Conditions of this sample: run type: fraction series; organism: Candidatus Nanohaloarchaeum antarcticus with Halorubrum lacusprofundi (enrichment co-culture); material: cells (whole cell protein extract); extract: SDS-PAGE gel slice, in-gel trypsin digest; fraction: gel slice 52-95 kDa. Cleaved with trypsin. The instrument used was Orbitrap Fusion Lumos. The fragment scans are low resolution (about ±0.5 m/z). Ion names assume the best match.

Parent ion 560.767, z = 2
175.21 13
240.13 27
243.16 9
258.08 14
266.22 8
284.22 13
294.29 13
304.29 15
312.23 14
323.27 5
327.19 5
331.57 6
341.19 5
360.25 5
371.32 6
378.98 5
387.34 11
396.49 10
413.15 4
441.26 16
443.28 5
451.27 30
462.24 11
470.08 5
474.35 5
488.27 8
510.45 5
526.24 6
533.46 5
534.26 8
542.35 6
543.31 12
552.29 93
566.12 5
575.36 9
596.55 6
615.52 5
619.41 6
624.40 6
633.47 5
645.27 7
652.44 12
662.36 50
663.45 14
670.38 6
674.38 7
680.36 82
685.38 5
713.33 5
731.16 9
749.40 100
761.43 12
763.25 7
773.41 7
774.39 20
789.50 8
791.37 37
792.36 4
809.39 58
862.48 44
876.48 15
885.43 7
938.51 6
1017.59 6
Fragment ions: 552.29 [y4], 680.36 [y5], 809.39 [y6], 451.27 [y3], 441.26 [b4], 304.29 [y2], 312.23 [b3], 284.22 [a3], 175.21 [y1], 294.29 [b3-H2O], 534.26 [y4-H2O], 670.38 [b6]
First choice: (pyro)-QSIEQTFER
Match confidence: very strong
Modified residues: cyclisation to pyroglutamate on the N-terminus | Formula: C48H73N13O18 | Calculated mass: 1119.5197 Da | Matched intensity: 37% | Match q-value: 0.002 | Residues whose order the peaks leave open: Q1-I3